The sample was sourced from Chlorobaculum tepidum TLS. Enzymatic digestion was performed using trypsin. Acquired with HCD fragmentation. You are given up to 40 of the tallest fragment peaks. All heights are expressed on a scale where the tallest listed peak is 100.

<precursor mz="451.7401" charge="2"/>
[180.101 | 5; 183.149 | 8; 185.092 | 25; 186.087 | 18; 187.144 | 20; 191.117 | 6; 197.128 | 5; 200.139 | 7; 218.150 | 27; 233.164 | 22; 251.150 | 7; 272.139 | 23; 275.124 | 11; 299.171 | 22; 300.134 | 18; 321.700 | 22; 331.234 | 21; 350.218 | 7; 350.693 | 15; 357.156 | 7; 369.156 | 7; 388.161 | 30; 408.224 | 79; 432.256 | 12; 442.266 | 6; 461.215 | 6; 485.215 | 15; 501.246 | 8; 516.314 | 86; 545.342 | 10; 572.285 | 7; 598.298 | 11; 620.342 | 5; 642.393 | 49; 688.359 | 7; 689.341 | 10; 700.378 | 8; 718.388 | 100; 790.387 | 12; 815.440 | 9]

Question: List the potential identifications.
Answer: SPW[+15.9949]GQLAK
Confidence in the match: fairly high

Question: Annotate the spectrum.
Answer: b2 = 185.092 | int. GQ = 186.087 | y2-H2O = 200.139 | y2 = 218.150 | int. PW[+15.9949]-CO = 272.139 | int. GQL = 299.171 | int. PW[+15.9949] = 300.134 | y3 = 331.234 | int. PW[+15.9949]G = 357.156 | b3-H2O = 369.156 | int. W[+15.9949]GQ = 388.161 | y7++ = 408.224 | y4-NH3 = 442.266 | int. PW[+15.9949]GQ = 485.215 | int. W[+15.9949]GQL = 501.246 | y5 = 516.314 | int. PW[+15.9949]GQL = 598.298 | y6 = 718.388 | y7 = 815.440

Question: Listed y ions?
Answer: y2, y3, y5, y6 and y7.

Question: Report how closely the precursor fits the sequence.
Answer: The error is -0.1 ppm relative to the theoretical m/z of 451.7402.